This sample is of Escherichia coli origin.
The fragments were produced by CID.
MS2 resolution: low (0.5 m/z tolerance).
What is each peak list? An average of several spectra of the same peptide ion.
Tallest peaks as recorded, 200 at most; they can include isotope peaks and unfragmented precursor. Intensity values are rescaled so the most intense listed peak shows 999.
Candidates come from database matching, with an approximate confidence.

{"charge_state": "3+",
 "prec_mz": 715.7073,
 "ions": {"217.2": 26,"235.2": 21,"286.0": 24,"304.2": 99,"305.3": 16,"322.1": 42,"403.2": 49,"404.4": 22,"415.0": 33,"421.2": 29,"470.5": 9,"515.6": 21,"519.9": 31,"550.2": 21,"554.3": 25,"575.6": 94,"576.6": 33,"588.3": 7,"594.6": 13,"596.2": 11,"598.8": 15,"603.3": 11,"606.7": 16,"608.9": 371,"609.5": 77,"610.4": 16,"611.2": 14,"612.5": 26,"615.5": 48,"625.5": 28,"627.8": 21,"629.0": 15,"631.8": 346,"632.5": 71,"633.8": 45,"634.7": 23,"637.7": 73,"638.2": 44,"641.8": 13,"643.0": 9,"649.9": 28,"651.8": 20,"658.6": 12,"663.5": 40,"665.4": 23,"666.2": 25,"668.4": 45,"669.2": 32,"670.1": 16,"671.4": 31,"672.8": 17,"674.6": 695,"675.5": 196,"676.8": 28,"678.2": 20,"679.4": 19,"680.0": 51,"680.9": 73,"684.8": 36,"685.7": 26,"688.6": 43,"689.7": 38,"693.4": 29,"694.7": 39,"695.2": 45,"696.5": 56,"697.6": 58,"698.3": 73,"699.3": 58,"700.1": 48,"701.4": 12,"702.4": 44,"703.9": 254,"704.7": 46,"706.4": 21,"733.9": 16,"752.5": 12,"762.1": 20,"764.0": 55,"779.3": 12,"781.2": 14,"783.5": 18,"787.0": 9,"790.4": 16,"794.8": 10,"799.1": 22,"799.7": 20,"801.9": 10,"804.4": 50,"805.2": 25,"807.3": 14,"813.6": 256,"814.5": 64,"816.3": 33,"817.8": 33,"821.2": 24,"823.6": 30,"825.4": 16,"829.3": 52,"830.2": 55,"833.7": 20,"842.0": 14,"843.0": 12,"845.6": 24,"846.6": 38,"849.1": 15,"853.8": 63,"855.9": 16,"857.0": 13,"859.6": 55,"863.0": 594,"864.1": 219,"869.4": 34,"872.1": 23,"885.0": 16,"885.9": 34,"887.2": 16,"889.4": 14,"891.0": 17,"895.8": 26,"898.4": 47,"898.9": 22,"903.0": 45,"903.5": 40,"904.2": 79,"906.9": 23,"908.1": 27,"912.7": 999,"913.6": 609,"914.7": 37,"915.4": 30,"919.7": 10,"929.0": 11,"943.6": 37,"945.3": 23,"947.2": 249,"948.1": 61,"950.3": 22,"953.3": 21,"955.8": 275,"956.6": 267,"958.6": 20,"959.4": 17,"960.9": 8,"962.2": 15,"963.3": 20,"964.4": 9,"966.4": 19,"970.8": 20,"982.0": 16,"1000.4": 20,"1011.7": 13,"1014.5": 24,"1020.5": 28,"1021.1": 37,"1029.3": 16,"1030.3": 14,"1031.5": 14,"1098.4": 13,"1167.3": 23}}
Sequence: LDKITSFSHPEIGTVVVSES
Assignment confidence: 0.99
Alternatives: n/a
Calculated mass: 2144.1001 Da
Protein: Protein rof (rof, P0AFW8)
Stretches of unproven order: L1-V15, E19-S20
Peaks accounted for:
mz,ion
235.2,y2+
304.2,y3-H2O+
322.1,y3+
421.2,y4+
575.6,b16+++
608.9,b17+++
813.6,b15++
863.0,b16++
912.7,b17++
947.2,b18-H2O++
955.8,b18++